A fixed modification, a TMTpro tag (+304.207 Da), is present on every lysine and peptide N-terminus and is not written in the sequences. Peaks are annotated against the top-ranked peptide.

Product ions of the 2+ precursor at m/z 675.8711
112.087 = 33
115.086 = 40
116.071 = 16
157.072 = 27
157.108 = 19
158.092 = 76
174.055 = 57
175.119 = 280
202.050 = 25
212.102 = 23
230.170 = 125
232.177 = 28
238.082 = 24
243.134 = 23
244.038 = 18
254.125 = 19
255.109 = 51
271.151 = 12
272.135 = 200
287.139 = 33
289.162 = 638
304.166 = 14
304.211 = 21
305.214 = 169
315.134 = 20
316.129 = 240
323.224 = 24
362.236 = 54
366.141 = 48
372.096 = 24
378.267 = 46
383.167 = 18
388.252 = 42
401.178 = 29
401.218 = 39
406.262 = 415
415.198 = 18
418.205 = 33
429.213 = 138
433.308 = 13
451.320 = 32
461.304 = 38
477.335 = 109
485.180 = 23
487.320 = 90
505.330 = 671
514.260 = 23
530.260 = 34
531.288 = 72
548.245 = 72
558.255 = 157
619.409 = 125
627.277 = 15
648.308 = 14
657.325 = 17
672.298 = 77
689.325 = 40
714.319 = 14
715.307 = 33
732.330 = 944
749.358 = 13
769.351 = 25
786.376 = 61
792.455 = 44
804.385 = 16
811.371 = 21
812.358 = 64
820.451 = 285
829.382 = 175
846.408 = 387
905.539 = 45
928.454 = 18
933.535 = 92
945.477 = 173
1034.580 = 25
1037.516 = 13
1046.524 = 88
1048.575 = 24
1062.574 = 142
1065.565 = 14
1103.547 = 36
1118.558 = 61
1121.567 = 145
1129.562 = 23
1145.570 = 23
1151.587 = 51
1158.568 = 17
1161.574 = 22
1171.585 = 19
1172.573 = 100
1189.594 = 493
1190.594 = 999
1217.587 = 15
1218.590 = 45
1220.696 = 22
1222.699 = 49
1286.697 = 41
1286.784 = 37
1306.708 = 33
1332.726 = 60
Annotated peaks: 175.12 (y1); 289.16 (y2); 418.21 (y3); 531.29 (y4); 749.36 (y5); 846.41 (y6); 945.48 (y7); 406.26 (b1); 505.33 (b2); 820.45 (b4); 933.54 (b5); 1062.57 (b6); 157.11 (y1-H2O); 158.09 (y1-NH3); 271.15 (y2-H2O); 272.14 (y2-NH3); 401.18 (y3-NH3); 514.26 (y4-NH3); 732.33 (y5-NH3); 829.38 (y6-NH3); 415.20 (y6-NH3(2+)); 928.45 (y7-NH3); 487.32 (b2-H2O); 378.27 (a1); 477.34 (a2); 792.46 (a4); 905.54 (a5); 1034.58 (a6); 243.13 (LE internal); 316.13 (PW(+31.99) internal); 429.21 (PW(+31.99)L internal); 558.26 (PW(+31.99)LE internal); 672.30 (PW(+31.99)LEN internal); 112.09 (R-NH3 immonium); 305.21 (cleaved tag)
Shortlist: {"TVPW(+31.99)LENR": 0.90}
PTMs: dioxidation on W4 | Error: +0.9 ppm | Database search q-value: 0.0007 | Source protein: Alpha-actinin-3 (Actn3, O88990) | Organism: Mus musculus | Order not shown by the fragments: none

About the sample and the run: Sample species: Mus musculus. Proteins were subjected to digestion with trypsin. Measured on Orbitrap Fusion Lumos.